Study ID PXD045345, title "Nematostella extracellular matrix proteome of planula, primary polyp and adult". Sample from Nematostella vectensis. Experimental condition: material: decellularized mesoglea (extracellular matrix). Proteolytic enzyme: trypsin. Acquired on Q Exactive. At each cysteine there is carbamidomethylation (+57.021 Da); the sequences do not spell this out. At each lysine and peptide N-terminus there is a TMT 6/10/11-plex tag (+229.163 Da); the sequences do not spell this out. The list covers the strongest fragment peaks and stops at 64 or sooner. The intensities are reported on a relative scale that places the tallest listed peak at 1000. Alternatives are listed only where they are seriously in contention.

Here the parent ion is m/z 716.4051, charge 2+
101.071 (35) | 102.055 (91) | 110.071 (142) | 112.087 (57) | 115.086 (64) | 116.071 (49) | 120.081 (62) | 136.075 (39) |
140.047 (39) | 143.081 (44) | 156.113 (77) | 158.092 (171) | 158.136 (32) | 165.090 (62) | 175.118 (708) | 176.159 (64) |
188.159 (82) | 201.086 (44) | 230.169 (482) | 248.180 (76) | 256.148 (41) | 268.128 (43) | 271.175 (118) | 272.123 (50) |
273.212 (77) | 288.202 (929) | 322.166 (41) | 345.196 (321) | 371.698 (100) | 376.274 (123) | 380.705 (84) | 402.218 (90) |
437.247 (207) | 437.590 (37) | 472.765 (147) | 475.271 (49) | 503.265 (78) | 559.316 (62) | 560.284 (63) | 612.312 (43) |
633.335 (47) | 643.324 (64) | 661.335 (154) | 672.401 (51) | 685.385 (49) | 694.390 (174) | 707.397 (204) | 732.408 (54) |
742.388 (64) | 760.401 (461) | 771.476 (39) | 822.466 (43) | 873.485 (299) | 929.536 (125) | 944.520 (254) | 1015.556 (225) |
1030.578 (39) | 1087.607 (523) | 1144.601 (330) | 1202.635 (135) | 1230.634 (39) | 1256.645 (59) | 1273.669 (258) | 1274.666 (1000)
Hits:
- DGTGTVLAAELR (99%)
Intensity explained: 65% | Backbone bonds with an ion: 11 of 11 | Source protein: EF-hand domain-containing protein (NEMVEDRAFT_v1g177611, A7RGK2) | Protein's organism: Nematostella vectensis | Stretches of unproven order: none
What each peak is:
- immonium E, 102.055
- immonium R-NH3, 112.087
- internal-AA-CO, 115.086
- internal-AA, 143.081
- y1-NH3, 158.092
- y1, 175.118
- internal-AE, 201.086
- tag ion, 230.169
- y2-NH3, 271.175
- internal-AAE, 272.123
- y2, 288.202
- b1, 345.196
- b2, 402.218
- a3, 475.271
- b3, 503.265
- y5, 559.316
- b4, 560.284
- a5, 633.335
- b5-H2O, 643.324
- b5, 661.335
- y6, 672.401
- parent-H2O^2, 707.397
- a6, 732.408
- b6-H2O, 742.388
- b6, 760.401
- y7, 771.476
- b7, 873.485
- y9, 929.536
- b8, 944.520
- b9, 1015.556
- y10, 1030.578
- y11, 1087.607
- b10, 1144.601